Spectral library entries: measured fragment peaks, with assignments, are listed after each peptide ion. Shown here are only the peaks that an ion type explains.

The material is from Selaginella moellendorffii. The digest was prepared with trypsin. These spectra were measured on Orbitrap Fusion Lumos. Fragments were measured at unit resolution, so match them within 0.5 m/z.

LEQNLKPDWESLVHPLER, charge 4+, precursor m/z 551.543
697.8 [100] <y(17)³⁺>, 739.8 [51] <y(12)²⁺>, 493.5 [38] <y(12)³⁺>
691.8 [38] <y(17)-H2O³⁺ or y(17)-NH3³⁺>, 514.5 [17] <y(4)>, 598.5 [13] <b(5)>
215.2 [12] <a(2)>, 515.3 [8] <y(4)+i>, 599.4 [5] <b(5)+i>
Posterior probability: 99%